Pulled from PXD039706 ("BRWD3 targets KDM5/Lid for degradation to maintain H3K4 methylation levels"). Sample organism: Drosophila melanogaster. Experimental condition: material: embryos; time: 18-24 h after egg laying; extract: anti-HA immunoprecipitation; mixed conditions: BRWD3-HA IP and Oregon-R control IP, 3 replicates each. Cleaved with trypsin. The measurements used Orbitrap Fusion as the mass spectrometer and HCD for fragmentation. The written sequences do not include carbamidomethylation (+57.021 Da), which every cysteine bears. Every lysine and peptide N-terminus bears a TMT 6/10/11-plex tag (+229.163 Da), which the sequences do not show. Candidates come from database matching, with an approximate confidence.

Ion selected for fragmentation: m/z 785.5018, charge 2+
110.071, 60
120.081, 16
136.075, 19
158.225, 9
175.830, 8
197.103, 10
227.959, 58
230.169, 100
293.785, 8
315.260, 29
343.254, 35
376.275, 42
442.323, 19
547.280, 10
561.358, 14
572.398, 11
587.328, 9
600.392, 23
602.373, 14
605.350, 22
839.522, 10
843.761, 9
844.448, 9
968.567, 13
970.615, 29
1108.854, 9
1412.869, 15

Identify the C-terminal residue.
Lysine, symbol K.

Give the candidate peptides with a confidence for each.
- IVGTPAAELLK	confident

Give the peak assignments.
tag ion = 230.169; y1+ = 376.275; b1+ = 343.254; a1+ = 315.260; y7+ = 970.615; b4+ = 600.392; b2+ = 442.323; b8+ = 968.567; a4+ = 572.398; b7+ = 839.522